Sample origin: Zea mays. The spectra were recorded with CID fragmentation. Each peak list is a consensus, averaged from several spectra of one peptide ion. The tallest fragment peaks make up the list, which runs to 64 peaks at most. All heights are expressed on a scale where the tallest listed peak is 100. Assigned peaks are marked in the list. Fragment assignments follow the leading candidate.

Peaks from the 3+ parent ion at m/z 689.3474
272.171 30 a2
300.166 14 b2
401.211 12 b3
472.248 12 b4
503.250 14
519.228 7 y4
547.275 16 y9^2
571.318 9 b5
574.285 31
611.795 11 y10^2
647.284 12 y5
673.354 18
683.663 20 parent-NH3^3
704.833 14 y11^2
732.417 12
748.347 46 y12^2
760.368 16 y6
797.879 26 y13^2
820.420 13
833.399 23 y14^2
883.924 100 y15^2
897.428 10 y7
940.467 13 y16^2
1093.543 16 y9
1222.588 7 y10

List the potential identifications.
WITAVSWEPVHLQSPC[Carbamidomethyl]R
How sure: 0.99
Alternatives: none found

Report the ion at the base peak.
m/z 883.924, ion y15^2, the last 15 residues (TAVSWEPVHLQSPCR), charge 2+.

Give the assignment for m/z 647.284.
At m/z 647.284: y5, corresponding to the last 5 residues (QSPCR), charge 1+.

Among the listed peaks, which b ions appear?
b2, b3, b4 and b5.

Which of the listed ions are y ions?
y4, y5, y6, y7, y9, y10, y11, y12, y13, y14, y15 and y16.